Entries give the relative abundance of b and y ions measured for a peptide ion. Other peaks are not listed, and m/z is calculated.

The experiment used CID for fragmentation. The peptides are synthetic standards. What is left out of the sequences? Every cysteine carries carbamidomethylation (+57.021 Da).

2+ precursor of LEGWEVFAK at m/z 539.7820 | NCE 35
243.134	24	b2
300.155	3	b3
365.218	5	y3
464.287	4	y4
483.240	1	y8 2+
486.235	4	b4
593.329	12	y5
615.277	2	b5
714.346	3	b6
779.409	6	y6
836.430	100	y7
861.414	1	b7
932.451	2	b8
965.473	6	y8

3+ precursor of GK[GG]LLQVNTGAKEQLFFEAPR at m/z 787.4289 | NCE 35
272.172	3	y2
300.167	8	b2
327.700	1	b5 2+
343.209	8	y3
377.235	2	b6 2+
383.698	3	y6 2+
413.251	16	b3
440.240	2	y7 2+
472.251	5	y4
484.780	3	b8 2+
504.269	3	y8 2+
513.291	2	b9 2+
526.335	11	b4
568.790	3	y9 2+
612.857	2	b11 2+
619.320	19	y5
632.838	7	y10 2+
654.393	10	b5
668.356	8	y11 2+
677.378	6	b12 2+
696.867	7	y12 2+
741.407	15	b13 2+
747.391	14	y13 2+
753.462	13	b6
766.388	38	y6
797.949	5	b14 2+
804.412	28	y14 2+
853.947	47	y15 2+
867.505	3	b7
871.483	15	b15 2+
879.472	11	y7
917.976	26	y16 2+
945.018	8	b16 2+
968.552	5	b8
974.518	100	y17 2+
1007.531	9	y8
1009.539	15	b17 2+
1025.574	4	b9
1031.060	57	y18 2+
1045.057	11	b18 2+
1093.584	3	b19 2+
1096.611	4	b10
1136.573	8	y9
1224.706	1	b11
1392.727	2	y12

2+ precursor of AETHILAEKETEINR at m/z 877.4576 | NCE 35
289.162	2	y2
302.135	2	b3
368.703	2	b7 2+
402.246	9	y3
439.194	17	b4
445.241	1	y7 2+
509.762	1	y8 2+
531.289	6	y4
545.280	1	y9 2+
552.278	35	b5
561.793	2	b10 2+
601.822	3	y10 2+
612.317	2	b11 2+
632.336	19	y5
658.364	6	y11 2+
665.362	29	b6
726.894	17	y12 2+
733.380	2	b13 2+
736.399	21	b7
761.379	24	y6
777.418	50	y13 2+
790.402	5	b14 2+
841.939	5	y14 2+
865.441	24	b8
889.474	30	y7
993.536	9	b9
1018.516	35	y8
1089.553	66	y9
1122.579	5	b10
1202.638	100	y10
1223.627	3	b11
1315.722	22	y11
1352.669	6	b12
1452.781	2	y12
1465.753	3	b13
1579.796	2	b14

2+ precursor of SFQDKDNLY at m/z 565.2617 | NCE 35
182.081	29	y1
235.108	12	b2
295.165	12	y2
326.669	3	y5 2+
363.166	6	b3
409.208	6	y3
418.183	6	b7 2+
448.211	56	y7 2+
474.725	65	b8 2+
478.193	12	b4
524.235	12	y4
606.288	12	b5
721.315	6	b6
767.357	12	y6
835.358	18	b7
895.416	44	y7
948.442	100	b8

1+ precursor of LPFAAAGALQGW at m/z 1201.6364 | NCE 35
390.177	1	y3
429.250	1	b4
500.287	3	b5
503.261	2	y4
571.324	14	b6
574.298	1	y5
628.345	9	b7
631.320	4	y6
699.382	64	b8
702.357	14	y7
773.394	9	y8
812.466	51	b9
844.431	9	y9
940.525	100	b10
991.500	7	y10
997.547	58	b11
1088.552	5	y11

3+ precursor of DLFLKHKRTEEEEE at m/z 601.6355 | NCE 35
229.118	3	b2
376.187	3	b3
441.763	1	b7 2+
489.271	2	b4
519.814	4	b8 2+
535.188	3	y4
570.338	3	b9 2+
593.770	3	y9 2+
634.859	5	b10 2+
657.818	3	y10 2+
699.380	10	b11 2+
714.360	24	y11 2+
763.902	21	b12 2+
787.894	36	y12 2+
828.423	100	b13 2+
844.436	2	y13 2+

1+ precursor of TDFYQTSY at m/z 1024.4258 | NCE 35
364.150	13	b3
370.161	2	y3
498.219	21	y4
527.214	16	b4
655.272	61	b5
661.283	17	y5
756.320	76	b6
808.351	40	y6
843.352	100	b7

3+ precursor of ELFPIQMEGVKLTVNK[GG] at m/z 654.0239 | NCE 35
243.134	4	b2
261.156	3	y1
344.703	1	y5 2+
375.199	3	y2
390.202	3	b3
408.751	2	y6 2+
474.267	2	y3
487.255	6	b4
551.317	4	y9 2+
575.315	3	y4
616.837	21	y10 2+
636.836	6	b11 2+
680.866	15	y11 2+
688.399	2	y5
728.398	2	b6
737.408	8	y12 2+
785.935	100	y13 2+
816.494	2	y6
850.458	3	b15 2+
859.438	27	b7
915.562	2	y7
972.584	1	y8